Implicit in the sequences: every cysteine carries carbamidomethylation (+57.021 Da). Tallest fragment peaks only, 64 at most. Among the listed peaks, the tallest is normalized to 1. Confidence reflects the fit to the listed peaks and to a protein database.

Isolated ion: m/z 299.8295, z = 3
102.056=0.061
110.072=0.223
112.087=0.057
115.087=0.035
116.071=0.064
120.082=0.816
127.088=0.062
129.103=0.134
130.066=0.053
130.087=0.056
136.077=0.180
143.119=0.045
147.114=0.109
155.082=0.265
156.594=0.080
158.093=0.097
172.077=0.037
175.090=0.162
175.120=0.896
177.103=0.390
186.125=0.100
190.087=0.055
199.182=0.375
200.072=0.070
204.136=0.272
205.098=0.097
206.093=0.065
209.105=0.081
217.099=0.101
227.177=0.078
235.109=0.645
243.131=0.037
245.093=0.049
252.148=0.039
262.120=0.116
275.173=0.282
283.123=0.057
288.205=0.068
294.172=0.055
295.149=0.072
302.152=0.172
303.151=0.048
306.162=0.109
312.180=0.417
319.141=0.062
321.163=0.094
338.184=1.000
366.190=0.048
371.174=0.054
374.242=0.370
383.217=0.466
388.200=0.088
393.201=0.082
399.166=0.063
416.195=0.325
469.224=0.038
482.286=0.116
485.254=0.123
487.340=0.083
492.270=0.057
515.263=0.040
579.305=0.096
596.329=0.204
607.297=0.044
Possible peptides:
1. PGFNVAHR (99%)
Modifications: none; Precursor mass error: +5.5 ppm; Share of listed intensity explained: 49%; From protein: Ribosomal protein L11 (RpL11, Q5UAS8); Position in protein: 152-159; Species: Bombyx mori; Measured neutral mass: 896.467 Da
Identified fragments:
175.120,y1
120.082,imm. F
383.217,y3
312.180,y2
177.103,int. GF-CO
416.195,b4
155.082,b2
110.072,imm. H
596.329,y5
302.152,b3
482.286,y4
262.120,int. FN
205.098,int. GF
158.093,y1-NH3
579.305,y5-NH3
388.200,a4
209.105,int. AH
156.594,y2++
399.166,b4-NH3
319.141,int. GFN
127.088,a2
112.087,imm. R-NH3
366.190,y3-NH3
515.263,b5

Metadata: The material is from Bombyx mori. Recorded for this sample: material: whole animal; time: egg, freshly laid (white); stage: egg. The sample was digested using trypsin. Instrument = Orbitrap Exploris 480; fragmentation = HCD.